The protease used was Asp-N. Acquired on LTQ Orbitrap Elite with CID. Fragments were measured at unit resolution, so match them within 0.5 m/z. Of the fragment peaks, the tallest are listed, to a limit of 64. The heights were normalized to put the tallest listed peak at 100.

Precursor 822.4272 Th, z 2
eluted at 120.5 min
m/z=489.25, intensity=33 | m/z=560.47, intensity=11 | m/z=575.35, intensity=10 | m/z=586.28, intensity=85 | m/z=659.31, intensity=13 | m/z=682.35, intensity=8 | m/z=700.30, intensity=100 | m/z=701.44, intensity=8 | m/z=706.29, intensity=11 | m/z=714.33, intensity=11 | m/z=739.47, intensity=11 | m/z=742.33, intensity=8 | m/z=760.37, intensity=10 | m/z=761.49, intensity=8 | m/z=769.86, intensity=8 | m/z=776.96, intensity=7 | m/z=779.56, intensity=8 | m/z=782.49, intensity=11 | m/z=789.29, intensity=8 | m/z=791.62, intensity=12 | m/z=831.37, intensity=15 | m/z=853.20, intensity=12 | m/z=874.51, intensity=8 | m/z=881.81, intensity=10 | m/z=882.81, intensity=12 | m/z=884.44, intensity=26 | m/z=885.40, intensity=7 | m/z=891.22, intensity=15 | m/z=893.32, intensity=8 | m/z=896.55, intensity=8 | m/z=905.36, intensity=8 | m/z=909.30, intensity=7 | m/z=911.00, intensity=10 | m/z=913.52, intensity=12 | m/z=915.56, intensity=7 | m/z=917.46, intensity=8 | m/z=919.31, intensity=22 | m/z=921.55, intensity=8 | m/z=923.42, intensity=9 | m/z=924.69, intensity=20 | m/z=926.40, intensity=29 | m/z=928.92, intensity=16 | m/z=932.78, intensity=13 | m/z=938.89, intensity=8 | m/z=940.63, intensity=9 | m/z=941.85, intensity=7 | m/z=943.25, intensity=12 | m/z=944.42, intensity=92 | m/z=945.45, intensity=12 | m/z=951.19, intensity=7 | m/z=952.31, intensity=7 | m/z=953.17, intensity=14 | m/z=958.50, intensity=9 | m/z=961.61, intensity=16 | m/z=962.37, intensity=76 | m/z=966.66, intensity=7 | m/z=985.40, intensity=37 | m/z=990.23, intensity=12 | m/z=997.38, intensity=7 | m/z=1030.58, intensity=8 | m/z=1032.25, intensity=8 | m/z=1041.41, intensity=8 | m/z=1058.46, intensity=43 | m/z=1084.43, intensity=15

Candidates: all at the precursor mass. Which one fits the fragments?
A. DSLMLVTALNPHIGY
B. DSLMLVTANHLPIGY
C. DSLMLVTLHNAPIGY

Option A, DSLMLVTALNPHIGY. The b and y ion matches total 12 for A, 8 for B and 6 for C.

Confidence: near certain, 99%
Assignments: y4 at 489.25, y5 at 586.28, b6 at 659.31, y6-H2O at 682.35, y6 at 700.30, y6 13C at 701.44, b7-H2O at 742.33, b7 at 760.37, b8 at 831.37, y8 at 884.44, y8 13C at 885.40, b9-H2O at 926.40, b9 at 944.42, b9 13C at 945.45, y9 at 985.40, a10 at 1030.58, b10 at 1058.46, y10 at 1084.43